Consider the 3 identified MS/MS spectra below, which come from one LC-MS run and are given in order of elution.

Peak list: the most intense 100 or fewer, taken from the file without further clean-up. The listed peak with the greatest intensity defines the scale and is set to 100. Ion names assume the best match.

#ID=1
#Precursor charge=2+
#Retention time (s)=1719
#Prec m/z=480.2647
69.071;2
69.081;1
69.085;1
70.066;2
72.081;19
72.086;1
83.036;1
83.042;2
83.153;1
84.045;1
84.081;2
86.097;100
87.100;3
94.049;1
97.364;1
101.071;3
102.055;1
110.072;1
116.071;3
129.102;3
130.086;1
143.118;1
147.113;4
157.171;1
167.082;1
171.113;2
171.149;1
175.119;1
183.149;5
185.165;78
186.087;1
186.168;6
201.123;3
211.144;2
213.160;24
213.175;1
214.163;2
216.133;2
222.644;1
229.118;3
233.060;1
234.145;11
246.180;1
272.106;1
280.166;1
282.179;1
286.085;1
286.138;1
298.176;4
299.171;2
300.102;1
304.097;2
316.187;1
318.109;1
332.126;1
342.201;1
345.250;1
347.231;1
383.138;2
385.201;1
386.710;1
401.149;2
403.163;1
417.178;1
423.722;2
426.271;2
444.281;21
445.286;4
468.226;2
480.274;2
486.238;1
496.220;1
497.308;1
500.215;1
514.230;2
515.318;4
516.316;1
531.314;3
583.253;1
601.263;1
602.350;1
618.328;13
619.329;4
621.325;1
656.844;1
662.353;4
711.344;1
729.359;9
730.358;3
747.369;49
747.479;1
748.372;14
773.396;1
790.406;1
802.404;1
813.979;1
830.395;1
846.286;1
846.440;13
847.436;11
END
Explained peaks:
ion	m/z
immonium L/I	86.10
a2	185.17
y7	747.37
b2	213.16
y4	444.28
immonium V	72.08
y7 isotope	748.37
y6	618.33
y8	846.44
y2	234.15
y7-H2O	729.36
a2 isotope	186.17
internal PI-CO	183.15
internal PIS	298.18
y5	515.32
y4 isotope	445.29
y1	147.11
y6 isotope	619.33
internal IS	201.12
internal VE	229.12
y1-H2O	129.10
immonium L/I isotope	87.10
y7-H2O isotope	730.36
internal ECAP	401.15
y2-H2O	216.13
immonium K-NH3	84.08
immonium P	70.07
internal PI	211.14
internal ECA	304.10
y4-H2O	426.27
b2 isotope	214.16
y8++	423.72
y1-NH3	130.09
internal CAP	272.11
internal VECA	403.16
b3	342.20
y4++	222.64
immonium E	102.06
immonium E-H2O	84.05
internal PIS-H2O	280.17
internal VEC	332.13
y3	347.23
internal ECA-H2O	286.09
internal EC	233.06
internal API	282.18
y5-H2O	497.31
Putative IDs:
1. IVECAPISK (confidence 90%)
Another precursor seems to contribute: LGQMGEVVK (2+), giving b2 171.11, y2 246.18, b3 299.17, y3 345.25, y5 531.31, y6 662.35, y8 847.44

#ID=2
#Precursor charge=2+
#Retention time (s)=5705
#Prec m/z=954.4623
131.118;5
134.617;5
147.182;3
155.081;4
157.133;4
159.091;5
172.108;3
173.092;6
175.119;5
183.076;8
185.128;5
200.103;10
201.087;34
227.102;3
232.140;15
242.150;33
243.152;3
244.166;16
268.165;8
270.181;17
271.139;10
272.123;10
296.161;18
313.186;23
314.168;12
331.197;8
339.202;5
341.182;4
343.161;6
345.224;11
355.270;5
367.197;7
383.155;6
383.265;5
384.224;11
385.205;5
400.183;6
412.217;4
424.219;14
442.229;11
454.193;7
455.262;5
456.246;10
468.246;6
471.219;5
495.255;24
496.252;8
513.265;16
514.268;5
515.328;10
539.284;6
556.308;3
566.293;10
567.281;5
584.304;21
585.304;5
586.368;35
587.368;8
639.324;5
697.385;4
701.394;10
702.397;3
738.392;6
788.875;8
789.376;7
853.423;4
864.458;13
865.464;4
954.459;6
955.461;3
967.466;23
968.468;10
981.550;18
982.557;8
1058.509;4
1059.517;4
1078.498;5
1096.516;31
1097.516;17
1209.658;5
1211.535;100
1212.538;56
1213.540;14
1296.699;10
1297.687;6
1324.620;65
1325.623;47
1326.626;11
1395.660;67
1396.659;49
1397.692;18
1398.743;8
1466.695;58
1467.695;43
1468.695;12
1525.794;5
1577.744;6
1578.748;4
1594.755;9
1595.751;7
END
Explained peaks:
ion	m/z
y11	1211.54
y13	1395.66
y12	1324.62
y14	1466.70
y11 isotope	1212.54
y13 isotope	1396.66
y12 isotope	1325.62
y14 isotope	1467.70
y6	586.37
b2	201.09
internal LQ	242.15
y10	1096.52
b5-H2O	495.26
y9	967.47
internal ALQ	313.19
b6	584.30
b3-H2O	296.16
y10 isotope	1097.52
b5	513.27
y2	232.14
b4-H2O	424.22
y11 2nd isotope	1213.54
y8	864.46
b3	314.17
y14 2nd isotope	1468.70
y12 2nd isotope	1326.63
internal ALQA	384.22
b4	442.23
y3	345.22
y9 isotope	968.47
b6-H2O	566.29
internal QA	200.10
y7	701.39
internal QAA	271.14
y5	515.33
y15	1594.76
b2-H2O	183.08
y6 isotope	587.37
y15-H2O++	788.88
y15-H2O++ isotope	789.38
y15 isotope	1595.75
a2	173.09
prec++	954.46
internal AL	185.13
y1	175.12
y10-H2O	1078.50
b6-NH3	567.28
b5 isotope	514.27
b6 isotope	585.30
y8 isotope	865.46
b7	697.39
internal AL-CO	157.13
a6	556.31
internal LQ isotope	243.15
y7 isotope	702.40
internal QA-CO	172.11
Putative IDs:
1. EALQAAIDECYDAGLLGR (confidence 90%)
Another precursor seems to contribute: VGIIQTSLDPAAAWAAVPK (2+), giving y2 244.17, b3 270.18, b4 383.27, y10 981.55, y12 1209.66, y13 1296.70, y15 1525.79

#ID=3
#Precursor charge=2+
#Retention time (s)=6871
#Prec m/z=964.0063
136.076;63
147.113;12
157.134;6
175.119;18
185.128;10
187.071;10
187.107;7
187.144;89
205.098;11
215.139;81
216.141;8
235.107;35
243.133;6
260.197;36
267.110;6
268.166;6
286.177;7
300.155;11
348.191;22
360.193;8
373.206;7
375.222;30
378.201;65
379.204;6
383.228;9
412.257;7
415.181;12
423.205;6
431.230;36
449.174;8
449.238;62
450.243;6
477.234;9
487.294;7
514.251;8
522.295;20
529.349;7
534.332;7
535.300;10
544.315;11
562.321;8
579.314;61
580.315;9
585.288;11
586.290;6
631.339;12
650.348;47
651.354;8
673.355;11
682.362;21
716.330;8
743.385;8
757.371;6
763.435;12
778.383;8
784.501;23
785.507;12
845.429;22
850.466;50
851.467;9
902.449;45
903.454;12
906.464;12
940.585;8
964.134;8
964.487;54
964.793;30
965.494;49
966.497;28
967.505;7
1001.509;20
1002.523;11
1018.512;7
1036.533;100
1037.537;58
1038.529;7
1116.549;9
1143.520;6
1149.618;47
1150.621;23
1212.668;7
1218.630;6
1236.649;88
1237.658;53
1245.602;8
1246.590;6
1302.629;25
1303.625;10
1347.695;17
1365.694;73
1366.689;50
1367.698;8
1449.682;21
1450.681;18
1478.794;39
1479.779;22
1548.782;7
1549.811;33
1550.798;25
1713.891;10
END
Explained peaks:
ion	m/z
y10	1036.53
a2	187.14
y12	1236.65
b2	215.14
y13	1365.69
b3	378.20
immonium Y	136.08
b4	449.24
y5	579.31
y10 isotope	1037.54
y12 isotope	1237.66
y13 isotope	1366.69
y8	850.47
y6	650.35
y11	1149.62
y14	1478.79
y2	260.20
b4-H2O	431.23
internal YA	235.11
y15	1549.81
y3	375.22
y11 isotope	1150.62
internal IYA	348.19
y4	522.30
y13-H2O	1347.70
y1	147.11
y7	763.44
b5-H2O	544.32
internal GF	205.10
internal LAD	300.16
b6-H2O	673.36
internal AD	187.07
internal AL	185.13
y8 isotope	851.47
internal YALE	477.23
y5 isotope	580.32
y6 isotope	651.35
b5	562.32
b2 isotope	216.14
y13 2nd isotope	1367.70
b3-H2O	360.19
y10-H2O	1018.51
a5	534.33
b4 isotope	450.24
y12-H2O	1218.63
b3 isotope	379.20
internal AL-CO	157.13
internal LE	243.13
Putative IDs:
1. TIYALESLADSLAGFDLK (confidence 99%)
Elemental formula: C88H139N19O29
Intensity explained: 67%
Order not fixed by the main ion series: T1-I2, A9-D10

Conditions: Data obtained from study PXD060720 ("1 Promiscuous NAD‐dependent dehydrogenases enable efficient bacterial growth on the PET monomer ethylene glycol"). Derived from Paracoccus denitrificans SD1. Conditions of this sample: material: cells. The digesting enzyme was trypsin. Instrument: Orbitrap Exploris 480; fragmentation: HCD.